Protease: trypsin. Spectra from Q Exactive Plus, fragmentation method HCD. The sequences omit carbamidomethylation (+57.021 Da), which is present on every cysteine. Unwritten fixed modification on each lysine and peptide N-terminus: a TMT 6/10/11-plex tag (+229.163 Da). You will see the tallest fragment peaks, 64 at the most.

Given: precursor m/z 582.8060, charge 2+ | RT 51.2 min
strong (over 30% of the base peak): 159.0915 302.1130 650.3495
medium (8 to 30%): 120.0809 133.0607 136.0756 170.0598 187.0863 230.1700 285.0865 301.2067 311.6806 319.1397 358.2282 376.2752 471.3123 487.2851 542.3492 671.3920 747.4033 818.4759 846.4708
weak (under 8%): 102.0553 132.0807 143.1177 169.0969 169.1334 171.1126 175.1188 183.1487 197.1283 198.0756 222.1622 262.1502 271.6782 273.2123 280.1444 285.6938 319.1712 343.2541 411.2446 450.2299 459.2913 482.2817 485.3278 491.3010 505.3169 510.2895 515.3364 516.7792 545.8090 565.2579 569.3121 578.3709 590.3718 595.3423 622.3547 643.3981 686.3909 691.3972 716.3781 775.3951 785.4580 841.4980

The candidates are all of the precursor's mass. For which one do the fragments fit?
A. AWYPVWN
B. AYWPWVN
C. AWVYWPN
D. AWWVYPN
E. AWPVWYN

A (AWYPVWN). Ion matches (b and y): 7 for A, 4 for B, 3 for C, 3 for D and 3 for E.

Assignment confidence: almost certain
Ion assignments: y1 = 133.0607; imm Y = 136.0756; imm W = 159.0915; int PV-CO = 169.1334; int PV = 197.1283; whole tag = 230.1700; a1 = 273.2123; b1 = 301.2067; y2-NH3 = 302.1130; y2 = 319.1397; a2 = 459.2913; b2 = 487.2851; a3 = 622.3547; b3 = 650.3495; b4 = 747.4033; a5 = 818.4759; b5 = 846.4708